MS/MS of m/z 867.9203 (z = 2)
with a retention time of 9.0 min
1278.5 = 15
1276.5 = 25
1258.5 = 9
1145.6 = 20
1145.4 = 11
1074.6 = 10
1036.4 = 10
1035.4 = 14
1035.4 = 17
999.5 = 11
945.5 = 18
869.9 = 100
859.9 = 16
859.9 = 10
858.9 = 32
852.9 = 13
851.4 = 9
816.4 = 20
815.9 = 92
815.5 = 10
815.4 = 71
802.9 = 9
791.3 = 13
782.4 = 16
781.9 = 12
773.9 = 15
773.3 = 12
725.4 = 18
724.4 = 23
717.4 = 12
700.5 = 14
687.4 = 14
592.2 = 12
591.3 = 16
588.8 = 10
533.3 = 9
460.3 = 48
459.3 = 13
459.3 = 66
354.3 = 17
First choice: ATDSTDAEEDKIPKKS
Confidence: high, 99%
Modifications: none; Formula: C71H119N19O31; Calculated mass: 1733.8319 Da; Explained intensity: 31%; Precursor neutral mass: 1733.826 Da; Residues the ladder does not order: A1-T2, S4-D6, A7-E8, K11-I12, K14-S16
Peak labels: y_4 (459.3); b_6 (591.3); b_13²⁺ (687.4); y_6 (700.5); y_13²⁺ (724.4); b_8-H2O (773.3); y_14²⁺ (781.9); b_8 (791.3); y_7 (815.5); precursor-H2O²⁺ (858.9); b_10 (1035.4); b_11-H2O (1145.4); b_12-H2O (1258.5); b_12 (1276.5)

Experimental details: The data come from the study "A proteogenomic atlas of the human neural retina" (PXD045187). The sample was sourced from Homo sapiens. Conditions of this sample: material: neural retina; clinical group: healthy (no visual impairment). Protease for the digest: chymotrypsin. Mass spectrometer: timsTOF Pro 2. Expect fragment mass errors of up to 0.5 m/z.